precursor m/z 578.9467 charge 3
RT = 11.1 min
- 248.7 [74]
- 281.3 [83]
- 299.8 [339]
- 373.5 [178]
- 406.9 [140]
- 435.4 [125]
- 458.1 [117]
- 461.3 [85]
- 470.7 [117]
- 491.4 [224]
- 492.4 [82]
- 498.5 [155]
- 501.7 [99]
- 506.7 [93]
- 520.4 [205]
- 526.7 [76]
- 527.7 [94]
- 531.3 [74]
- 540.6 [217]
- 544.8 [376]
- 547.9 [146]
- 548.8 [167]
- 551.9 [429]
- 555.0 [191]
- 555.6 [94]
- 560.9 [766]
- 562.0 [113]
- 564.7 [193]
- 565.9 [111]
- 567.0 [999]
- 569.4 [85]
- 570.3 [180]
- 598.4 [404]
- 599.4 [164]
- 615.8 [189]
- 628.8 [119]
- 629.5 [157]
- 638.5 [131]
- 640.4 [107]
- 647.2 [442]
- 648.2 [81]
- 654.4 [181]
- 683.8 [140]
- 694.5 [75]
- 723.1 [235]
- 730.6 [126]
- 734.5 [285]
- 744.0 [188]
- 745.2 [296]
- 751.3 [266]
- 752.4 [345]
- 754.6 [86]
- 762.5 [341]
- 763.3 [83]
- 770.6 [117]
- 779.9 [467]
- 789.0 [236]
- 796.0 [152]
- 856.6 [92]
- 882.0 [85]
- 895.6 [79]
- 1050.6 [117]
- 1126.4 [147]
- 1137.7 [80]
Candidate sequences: {"SASSQSVSSTQSPQPTR": 0.99}
Modifications: none; Theoretical neutral mass: 1733.8180 Da; Precursor mass error: +0.1 ppm; Bonds covered: 9 of 16; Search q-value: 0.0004; Residues whose order the peaks leave open: S1-A2, S3-Q5, S6-V7, T10-Q11, P13-Q14, T16-R17
Ions assigned:
* 598.4 = y5
* 544.8 = y10²⁺
* 299.8 = y5²⁺
* 734.5 = b8
* 789.0 = y15²⁺
* 373.5 = y3
* 599.4 = y5 M+1
* 730.6 = b15²⁺
* 1050.6 = b11
* 458.1 = y8²⁺
* 501.7 = y9²⁺
* 569.4 = b12²⁺
* 461.3 = b5
* 1137.7 = b12
* 531.3 = b6-NH3

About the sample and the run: Species in the dataset: Acetobacterium wieringae and Anaerotignum neopropionicum DSM 3847. Recorded for this sample: strain: Acetobacterium wieringae strain JM + Anaerotignum neopropionicum DSM 3847; material: cell pellet; treatment: carbon monoxide with 20 mM acetate; medium: basal medium with 1 mM formate, 0.1 g/L yeast extract, 20 mM acetate, CO/N2/CO2 (50:30:20) headspace; time: day 15; extract: SDS lysate, in-gel trypsin digest; fraction: gel slice 2. Peptides were produced with trypsin as the protease. Mass spectrometer: LTQ Orbitrap. Fragmentation method: CID. Fragment masses are of low resolution, good to about 0.5 m/z.